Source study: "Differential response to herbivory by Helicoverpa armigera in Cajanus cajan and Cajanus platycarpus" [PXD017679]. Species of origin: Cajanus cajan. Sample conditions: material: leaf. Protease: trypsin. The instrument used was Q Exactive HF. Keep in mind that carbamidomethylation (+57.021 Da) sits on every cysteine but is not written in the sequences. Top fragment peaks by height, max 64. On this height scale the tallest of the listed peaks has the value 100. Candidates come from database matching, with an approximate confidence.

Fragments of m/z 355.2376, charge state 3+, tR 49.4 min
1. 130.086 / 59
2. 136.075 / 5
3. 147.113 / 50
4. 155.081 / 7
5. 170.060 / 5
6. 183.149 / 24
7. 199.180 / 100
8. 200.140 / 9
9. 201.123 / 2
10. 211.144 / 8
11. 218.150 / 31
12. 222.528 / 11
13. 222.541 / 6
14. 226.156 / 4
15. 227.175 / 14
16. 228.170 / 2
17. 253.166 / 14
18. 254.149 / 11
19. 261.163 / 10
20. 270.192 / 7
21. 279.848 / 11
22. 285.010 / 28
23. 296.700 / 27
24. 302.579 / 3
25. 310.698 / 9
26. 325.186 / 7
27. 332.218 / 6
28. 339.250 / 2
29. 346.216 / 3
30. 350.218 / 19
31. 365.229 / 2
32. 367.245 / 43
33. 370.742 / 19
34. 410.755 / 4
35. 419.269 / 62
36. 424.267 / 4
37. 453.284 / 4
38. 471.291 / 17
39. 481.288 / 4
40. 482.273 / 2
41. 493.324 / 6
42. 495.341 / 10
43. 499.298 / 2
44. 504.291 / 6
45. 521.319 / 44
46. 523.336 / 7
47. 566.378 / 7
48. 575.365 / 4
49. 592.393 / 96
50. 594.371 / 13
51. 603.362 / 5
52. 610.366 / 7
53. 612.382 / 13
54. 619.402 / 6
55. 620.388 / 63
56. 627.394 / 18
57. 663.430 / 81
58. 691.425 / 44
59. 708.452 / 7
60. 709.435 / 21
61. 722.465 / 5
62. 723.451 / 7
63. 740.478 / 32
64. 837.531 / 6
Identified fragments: 147.113 is y1, 218.150 is y2, 471.291 is y5, 627.394 is y6, 740.478 is y7, 370.742 is y7^2, 837.531 is y8, 419.269 is y8^2, 279.848 is y8^3, 227.175 is b2, 130.086 is y1-NH3, 200.140 is y2-H2O, 201.123 is y2-NH3, 610.366 is y6-NH3, 723.451 is y7-NH3, 410.755 is y8-NH3^2, 199.180 is a2, 254.149 is internal-PGV, 325.186 is internal-PGVA, 367.245 is internal-PLR, 424.267 is internal-LRPG, 521.319 is internal-PLRPG, 620.388 is internal-PLRPGV
Best hit: LLPLRPGVAK
ID confidence: confident, 99%
Alternatives: none close
Modifications: none; Calculated monoisotopic mass: 1062.6913 Da; Error: -0.4 ppm; Matched intensity: 53%; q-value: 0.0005; Protein match: Protein cbbY (KK1_031775, A0A151RVP1); Residues: 179-188; Measured neutral mass: 1062.691 Da